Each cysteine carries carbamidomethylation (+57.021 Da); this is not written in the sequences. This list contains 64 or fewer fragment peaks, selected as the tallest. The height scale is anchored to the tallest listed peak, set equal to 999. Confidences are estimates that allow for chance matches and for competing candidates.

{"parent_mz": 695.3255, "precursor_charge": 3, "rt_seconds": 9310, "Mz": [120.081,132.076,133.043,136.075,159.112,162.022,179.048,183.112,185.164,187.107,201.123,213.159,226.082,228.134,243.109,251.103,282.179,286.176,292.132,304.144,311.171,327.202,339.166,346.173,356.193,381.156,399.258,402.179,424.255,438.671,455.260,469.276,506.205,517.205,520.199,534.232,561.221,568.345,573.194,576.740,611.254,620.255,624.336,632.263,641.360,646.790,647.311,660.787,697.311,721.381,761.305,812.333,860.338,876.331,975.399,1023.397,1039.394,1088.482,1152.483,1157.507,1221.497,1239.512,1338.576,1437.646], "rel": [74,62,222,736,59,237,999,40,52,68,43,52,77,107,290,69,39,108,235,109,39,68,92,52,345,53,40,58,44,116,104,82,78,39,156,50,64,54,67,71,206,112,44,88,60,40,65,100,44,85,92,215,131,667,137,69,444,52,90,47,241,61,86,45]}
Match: RM(ox)PCAEDYLSVVLNQLC (98%)
Mods: oxidation on M2 | Calculated monoisotopic mass: 2082.9537 Da | Mass error: +0.5 ppm | Matched intensity: 84% | Cleavages seen: 13 of 16 | Protein match: Albumin (ALB, P02768) | Taxon: Homo sapiens | Measured neutral mass: 2082.955 Da | Termini: one end was not made by the enzyme
Fragment matches: 133.043 (immonium C(cam)), 136.075 (immonium Y), 159.112 (int. SV-CO), 179.048 (y1), 183.112 (int. LS-H2O), 185.164 (int. VL-CO), 187.107 (int. SV), 201.123 (int. LS), 213.159 (int. VL), 228.134 (int. LN), 243.109 (int. NQ), 286.176 (int. SVV), 292.132 (y2), 304.144 (b2), 327.202 (int. VLN), 356.193 (int. LNQ), 381.156 (b6(2+)), 399.258 (int. LSVV), 402.179 (y3-H2O), 438.671 (b7(2+)), 455.260 (int. VLNQ), 469.276 (int. LNQL), 517.205 (y4-NH3), 520.199 (b8(2+)), 534.232 (y4), 561.221 (b4), 573.194 (int. PCAED), 576.740 (b9(2+)), 611.254 (b10-H2O(2+)), 620.255 (b10(2+)), 632.263 (b5), 647.311 (y5), 660.787 (b11-H2O(2+)), 697.311 (b6-CH4SO), 761.305 (b6), 812.333 (b7-CH4SO), 876.331 (b7), 975.399 (b8-CH4SO), 1039.394 (b8), 1088.482 (b9-CH4SO), 1152.483 (b9), 1221.497 (b10-H2O), 1239.512 (b10), 1338.576 (b11), 1437.646 (b12)

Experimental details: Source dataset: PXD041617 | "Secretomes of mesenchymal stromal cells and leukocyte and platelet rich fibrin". This sample is of Homo sapiens origin. Experimental condition: material: L-PRF conditioned medium; extract: conditioned medium, 3 kDa ultrafiltration. Proteins were cut into peptides with trypsin. Tandem mass spectra were obtained on LTQ Orbitrap Elite by means of HCD fragmentation.